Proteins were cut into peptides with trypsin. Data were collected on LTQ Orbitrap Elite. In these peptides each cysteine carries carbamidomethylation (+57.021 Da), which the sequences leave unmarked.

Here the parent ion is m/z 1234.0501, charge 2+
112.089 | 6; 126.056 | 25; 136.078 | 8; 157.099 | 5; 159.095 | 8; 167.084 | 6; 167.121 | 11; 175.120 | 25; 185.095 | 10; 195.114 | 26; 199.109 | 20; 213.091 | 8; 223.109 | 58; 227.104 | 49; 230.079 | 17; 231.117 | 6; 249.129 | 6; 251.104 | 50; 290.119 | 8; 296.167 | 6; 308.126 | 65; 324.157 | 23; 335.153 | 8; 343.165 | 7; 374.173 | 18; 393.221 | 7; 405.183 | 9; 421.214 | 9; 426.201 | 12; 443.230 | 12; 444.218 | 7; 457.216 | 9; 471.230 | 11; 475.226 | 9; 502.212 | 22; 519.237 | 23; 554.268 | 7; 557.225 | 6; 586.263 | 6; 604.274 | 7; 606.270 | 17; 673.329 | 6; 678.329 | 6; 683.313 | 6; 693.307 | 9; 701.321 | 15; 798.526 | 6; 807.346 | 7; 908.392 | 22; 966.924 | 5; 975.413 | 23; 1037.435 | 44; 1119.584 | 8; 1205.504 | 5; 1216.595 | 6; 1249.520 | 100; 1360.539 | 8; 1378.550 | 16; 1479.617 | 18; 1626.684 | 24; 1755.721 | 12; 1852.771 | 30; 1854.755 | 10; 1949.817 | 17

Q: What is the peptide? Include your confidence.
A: SYGLPPPEFTEPDETNSSPSCR (firm, 99%)

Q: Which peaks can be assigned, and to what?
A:
m/z 1249.520: y11
m/z 308.126: b3
m/z 223.109: a2
m/z 251.104: b2
m/z 227.104: internal PE
m/z 1037.435: y9
m/z 1852.771: y16
m/z 195.114: internal PP
m/z 175.120: y1
m/z 1626.684: y14
m/z 519.237: y4
m/z 324.157: internal PPE
m/z 975.413: y17 2+
m/z 908.392: y8
m/z 502.212: y4-NH3
m/z 199.109: internal PE-CO
m/z 374.173: internal PEF
m/z 1479.617: y13
m/z 606.270: y5
m/z 1949.817: y17
m/z 1378.550: y12
m/z 701.321: internal PPEFTE
m/z 1755.721: y15
m/z 471.230: internal PPEF
m/z 185.095: internal SP
m/z 693.307: y6
m/z 421.214: b4
m/z 290.119: b3-H2O
m/z 136.078: Y immonium
m/z 1360.539: y12-H2O
m/z 335.153: y2
m/z 807.346: y7
m/z 557.225: internal PDETN
m/z 112.089: R-NH3 immonium
m/z 167.084: internal SP-H2O
m/z 157.099: internal SP-CO

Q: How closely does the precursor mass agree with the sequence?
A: The expected m/z is 1234.0395, making the error +8.6 ppm.

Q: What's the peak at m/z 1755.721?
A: The ion at m/z 1755.721 is y15, corresponding to the last 15 residues (EFTEPDETNSSPSCR), charge 1+.